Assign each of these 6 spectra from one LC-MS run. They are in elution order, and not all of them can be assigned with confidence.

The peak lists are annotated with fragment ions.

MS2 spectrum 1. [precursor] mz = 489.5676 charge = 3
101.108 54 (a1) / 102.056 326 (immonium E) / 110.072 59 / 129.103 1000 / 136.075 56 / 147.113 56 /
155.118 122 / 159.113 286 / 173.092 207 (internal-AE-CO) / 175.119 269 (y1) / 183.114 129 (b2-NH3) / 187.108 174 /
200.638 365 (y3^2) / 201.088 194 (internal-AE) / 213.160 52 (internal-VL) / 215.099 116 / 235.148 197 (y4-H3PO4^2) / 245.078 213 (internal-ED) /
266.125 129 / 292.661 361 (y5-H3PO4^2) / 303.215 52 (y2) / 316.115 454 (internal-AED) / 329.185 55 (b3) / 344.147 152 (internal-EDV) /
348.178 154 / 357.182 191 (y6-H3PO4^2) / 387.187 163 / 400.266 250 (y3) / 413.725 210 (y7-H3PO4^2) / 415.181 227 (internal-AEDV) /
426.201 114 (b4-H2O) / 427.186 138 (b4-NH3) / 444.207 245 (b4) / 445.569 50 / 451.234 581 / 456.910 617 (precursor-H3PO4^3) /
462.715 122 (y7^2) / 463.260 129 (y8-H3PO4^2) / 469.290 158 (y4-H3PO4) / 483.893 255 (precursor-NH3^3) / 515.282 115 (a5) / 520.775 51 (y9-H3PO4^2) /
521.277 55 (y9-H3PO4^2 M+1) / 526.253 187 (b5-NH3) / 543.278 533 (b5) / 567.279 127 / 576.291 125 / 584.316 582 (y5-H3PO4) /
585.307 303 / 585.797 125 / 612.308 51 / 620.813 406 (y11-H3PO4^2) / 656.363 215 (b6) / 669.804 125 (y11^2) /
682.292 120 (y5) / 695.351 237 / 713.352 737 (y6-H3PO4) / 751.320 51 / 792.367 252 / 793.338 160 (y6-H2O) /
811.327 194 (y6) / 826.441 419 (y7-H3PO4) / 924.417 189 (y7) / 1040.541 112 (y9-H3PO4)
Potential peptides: {"KAEDVLEDS(ph)PKR": "very high, 99%"}
Elemental formula: C58H100N17O25P; Theoretical neutral mass: 1465.6814 Da; Share of listed intensity explained: 70%; Bonds covered: 9 of 11; Order not shown by the fragments: A2-E3, D8-S9

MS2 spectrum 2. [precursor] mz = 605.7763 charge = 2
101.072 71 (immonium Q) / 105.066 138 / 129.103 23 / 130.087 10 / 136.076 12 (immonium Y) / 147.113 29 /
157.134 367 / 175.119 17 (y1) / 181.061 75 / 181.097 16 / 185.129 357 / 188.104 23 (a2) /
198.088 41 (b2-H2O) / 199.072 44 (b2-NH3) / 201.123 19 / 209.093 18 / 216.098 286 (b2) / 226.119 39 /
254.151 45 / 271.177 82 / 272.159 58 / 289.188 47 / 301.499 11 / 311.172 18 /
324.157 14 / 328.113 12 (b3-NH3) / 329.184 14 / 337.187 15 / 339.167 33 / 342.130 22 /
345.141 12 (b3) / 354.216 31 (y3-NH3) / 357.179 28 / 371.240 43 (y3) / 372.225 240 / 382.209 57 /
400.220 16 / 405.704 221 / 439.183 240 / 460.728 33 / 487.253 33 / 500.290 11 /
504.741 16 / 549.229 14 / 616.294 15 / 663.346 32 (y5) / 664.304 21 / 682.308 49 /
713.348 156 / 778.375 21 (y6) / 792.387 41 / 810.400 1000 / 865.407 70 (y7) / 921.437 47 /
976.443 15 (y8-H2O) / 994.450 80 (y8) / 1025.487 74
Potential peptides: {"SQESDYEPVR with an M+1 precursor": "very high, 99%"}
Elemental formula: C50H76N14O21; Theoretical neutral mass: 1208.5309 Da; Share of listed intensity explained: 18%; Bonds covered: 6 of 9; Order not shown by the fragments: S1-Q2, Y6-E7, P8-V9

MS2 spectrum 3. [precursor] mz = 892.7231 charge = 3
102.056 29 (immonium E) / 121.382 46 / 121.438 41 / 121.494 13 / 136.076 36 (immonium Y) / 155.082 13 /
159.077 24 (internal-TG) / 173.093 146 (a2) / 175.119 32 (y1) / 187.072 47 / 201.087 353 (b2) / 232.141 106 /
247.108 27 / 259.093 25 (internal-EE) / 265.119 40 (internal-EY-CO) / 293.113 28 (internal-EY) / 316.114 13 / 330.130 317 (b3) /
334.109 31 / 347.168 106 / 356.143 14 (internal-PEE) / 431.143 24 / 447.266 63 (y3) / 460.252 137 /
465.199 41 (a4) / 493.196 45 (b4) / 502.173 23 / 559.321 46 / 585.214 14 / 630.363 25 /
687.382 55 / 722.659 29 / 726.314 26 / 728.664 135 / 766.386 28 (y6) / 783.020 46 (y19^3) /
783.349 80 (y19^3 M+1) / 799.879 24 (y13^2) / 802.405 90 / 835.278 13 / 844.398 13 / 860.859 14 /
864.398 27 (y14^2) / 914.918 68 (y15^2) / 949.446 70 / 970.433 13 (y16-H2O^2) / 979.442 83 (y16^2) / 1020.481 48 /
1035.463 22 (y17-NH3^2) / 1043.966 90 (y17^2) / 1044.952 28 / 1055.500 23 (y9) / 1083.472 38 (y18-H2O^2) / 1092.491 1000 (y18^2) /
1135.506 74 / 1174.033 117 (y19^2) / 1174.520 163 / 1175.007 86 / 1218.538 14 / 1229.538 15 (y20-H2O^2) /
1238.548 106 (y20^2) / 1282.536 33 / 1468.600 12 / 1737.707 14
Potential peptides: {"AEEYPEETEEREESTTGFDK(cam)SR": "moderate, 70%"}

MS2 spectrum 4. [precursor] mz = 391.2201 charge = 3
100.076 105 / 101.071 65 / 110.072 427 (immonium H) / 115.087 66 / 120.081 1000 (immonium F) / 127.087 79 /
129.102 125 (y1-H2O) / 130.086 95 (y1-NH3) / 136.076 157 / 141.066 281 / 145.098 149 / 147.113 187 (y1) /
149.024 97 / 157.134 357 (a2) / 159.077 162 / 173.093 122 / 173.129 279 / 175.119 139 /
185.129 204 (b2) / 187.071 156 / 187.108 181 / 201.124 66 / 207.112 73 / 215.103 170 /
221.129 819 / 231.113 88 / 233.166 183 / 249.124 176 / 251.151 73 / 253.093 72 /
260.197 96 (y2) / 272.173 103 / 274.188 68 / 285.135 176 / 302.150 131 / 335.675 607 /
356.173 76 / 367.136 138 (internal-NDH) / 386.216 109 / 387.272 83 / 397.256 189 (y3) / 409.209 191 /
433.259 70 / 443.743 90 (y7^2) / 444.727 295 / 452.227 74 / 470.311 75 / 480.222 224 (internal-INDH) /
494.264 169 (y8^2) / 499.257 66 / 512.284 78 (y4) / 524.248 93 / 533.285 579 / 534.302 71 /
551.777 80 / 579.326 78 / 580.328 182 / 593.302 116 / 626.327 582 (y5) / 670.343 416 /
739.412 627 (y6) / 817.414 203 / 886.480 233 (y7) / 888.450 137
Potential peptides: {"IATFINDHIK": "very high, 99%"}
Elemental formula: C54H86N14O15; Theoretical neutral mass: 1170.6397 Da; Share of listed intensity explained: 38%; Bonds covered: 8 of 9; Order not shown by the fragments: I1-A2

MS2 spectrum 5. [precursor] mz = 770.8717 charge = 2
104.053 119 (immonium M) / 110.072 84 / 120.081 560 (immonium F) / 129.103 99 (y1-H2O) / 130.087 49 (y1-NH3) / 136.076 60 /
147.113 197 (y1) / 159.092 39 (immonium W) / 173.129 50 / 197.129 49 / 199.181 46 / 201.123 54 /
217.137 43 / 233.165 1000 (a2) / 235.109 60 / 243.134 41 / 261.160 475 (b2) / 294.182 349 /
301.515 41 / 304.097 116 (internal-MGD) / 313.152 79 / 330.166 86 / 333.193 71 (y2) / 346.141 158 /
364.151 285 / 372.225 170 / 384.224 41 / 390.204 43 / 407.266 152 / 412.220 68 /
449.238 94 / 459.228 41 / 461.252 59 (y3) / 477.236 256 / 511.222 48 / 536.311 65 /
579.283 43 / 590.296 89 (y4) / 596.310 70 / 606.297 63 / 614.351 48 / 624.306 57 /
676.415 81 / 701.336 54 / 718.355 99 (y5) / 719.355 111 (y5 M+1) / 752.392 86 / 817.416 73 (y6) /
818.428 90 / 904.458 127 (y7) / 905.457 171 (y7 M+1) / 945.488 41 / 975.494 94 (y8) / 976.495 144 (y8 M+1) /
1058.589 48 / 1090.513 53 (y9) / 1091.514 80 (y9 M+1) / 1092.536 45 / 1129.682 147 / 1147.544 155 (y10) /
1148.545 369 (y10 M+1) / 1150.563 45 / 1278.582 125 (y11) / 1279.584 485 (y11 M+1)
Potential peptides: {"FIMGDASVQEQWK with an M+2 precursor": "very high, 99%"}
Elemental formula: C69H103N17O21S; Theoretical neutral mass: 1537.7235 Da; Share of listed intensity explained: 59%; Bonds covered: 11 of 12; Order not shown by the fragments: F1-I2

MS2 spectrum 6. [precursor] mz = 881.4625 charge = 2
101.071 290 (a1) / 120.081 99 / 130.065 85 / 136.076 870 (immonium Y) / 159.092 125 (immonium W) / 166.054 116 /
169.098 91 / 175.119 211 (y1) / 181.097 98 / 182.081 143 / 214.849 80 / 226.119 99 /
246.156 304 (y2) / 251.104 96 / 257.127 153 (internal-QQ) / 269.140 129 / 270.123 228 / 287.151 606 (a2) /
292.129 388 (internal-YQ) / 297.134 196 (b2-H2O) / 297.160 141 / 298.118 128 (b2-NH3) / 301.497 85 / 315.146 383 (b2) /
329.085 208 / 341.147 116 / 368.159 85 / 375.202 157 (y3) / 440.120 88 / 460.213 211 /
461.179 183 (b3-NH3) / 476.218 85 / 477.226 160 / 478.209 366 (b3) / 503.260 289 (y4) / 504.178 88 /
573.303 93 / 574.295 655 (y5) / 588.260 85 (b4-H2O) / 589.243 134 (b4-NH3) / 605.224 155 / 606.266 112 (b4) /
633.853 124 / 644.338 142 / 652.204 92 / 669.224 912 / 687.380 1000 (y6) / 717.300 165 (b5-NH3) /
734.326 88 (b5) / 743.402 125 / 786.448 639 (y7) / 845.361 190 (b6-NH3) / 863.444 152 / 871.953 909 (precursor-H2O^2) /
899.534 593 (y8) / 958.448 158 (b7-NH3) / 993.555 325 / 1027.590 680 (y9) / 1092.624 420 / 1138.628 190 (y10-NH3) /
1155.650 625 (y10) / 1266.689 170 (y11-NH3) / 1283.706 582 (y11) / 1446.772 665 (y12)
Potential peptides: {"QWYQQQLVLAQEAR with an M+1 precursor": "very high, 99%"}
Elemental formula: C79H121N23O23; Theoretical neutral mass: 1759.9006 Da; Share of listed intensity explained: 71%; Bonds covered: 12 of 13; Order not shown by the fragments: Q1-W2

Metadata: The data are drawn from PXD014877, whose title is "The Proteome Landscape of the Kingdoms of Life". Conditions of this sample: organism: Gallus gallus; fraction: high-pH fraction 7. Protease used: trypsin. The instrument in this experiment was Q Exactive; ions were fragmented by HCD.